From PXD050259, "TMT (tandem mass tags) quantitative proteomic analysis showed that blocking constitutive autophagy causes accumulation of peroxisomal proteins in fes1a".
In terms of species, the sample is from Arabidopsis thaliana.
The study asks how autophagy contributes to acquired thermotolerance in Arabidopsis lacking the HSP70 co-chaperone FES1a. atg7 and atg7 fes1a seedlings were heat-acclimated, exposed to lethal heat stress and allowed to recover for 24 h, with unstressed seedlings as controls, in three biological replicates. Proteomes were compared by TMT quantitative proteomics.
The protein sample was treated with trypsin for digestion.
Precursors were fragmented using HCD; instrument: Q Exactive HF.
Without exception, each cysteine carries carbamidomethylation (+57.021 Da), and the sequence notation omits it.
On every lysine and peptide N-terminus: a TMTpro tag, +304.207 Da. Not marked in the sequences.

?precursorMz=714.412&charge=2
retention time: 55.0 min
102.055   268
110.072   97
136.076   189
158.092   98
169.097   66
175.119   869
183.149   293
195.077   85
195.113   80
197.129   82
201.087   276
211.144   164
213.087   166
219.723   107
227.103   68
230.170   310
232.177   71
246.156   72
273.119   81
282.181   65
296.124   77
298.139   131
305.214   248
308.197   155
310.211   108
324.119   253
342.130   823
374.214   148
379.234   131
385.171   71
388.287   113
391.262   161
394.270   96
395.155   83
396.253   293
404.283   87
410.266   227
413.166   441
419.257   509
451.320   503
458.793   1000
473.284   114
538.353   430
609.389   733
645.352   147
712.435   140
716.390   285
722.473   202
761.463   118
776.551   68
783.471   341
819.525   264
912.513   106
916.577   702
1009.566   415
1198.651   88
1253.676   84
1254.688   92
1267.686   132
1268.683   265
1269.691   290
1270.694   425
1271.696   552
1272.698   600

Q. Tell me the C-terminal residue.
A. That is arginine (R).

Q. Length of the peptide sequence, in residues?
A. 10 residues long.

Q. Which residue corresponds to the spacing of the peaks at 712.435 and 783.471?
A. Observed difference: 71.036. Matching residue: alanine (A). Residue mass: 71.037.

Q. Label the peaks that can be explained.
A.
mz,ion
102.055,imm. E
158.092,y1-NH3
175.119,y1
273.119,y2-NH3
298.139,int(PEA)
305.214,tag ion
308.197,y5++
310.211,int(PVL)
391.262,a1
419.257,b1
645.352,b3
712.435,y6
716.390,b4
783.471,y7
912.513,b6
1009.566,y9

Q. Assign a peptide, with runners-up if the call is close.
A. NPEAPVLLDR - 0.99

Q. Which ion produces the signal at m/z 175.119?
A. The ion observed at m/z 175.119 is y1. It represents the last residue (R), charge 1+.

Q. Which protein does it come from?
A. Indole glucosinolate O-methyltransferase 1 (IGMT1, Q9LPU5), residues 80 to 89 (other genes whose proteins hold it: 16).

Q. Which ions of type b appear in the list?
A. b1, b3, b4 and b6.